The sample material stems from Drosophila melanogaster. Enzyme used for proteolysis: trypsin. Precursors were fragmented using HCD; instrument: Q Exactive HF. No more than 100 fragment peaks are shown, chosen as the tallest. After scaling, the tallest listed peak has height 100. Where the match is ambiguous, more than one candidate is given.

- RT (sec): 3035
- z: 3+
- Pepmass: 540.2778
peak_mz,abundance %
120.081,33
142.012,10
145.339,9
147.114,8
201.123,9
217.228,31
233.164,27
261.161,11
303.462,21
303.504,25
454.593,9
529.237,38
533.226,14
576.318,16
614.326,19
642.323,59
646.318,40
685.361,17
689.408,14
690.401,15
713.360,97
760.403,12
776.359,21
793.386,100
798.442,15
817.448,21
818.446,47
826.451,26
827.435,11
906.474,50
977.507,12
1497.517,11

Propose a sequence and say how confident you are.
#1 DREQLAIFLRDDQ - 0.99

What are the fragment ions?
mz,ion
120.08,F immonium
233.16,internal IF-CO
261.16,internal IF
529.24,b4+
614.33,a5+
642.32,b5+
646.32,y5+
685.36,a6+
713.36,b6+
776.36,y6-NH3+
793.39,y6+
826.45,b7+
906.47,y7+
977.51,y8+

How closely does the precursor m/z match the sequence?
The computed m/z is 540.2776; the error is therefore +0.3 ppm.

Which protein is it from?
Puromycin-sensitive aminopeptidase (Psa-RC, E8NH92), residues 1063 to 1075; it is shared, with other genes numbering 3.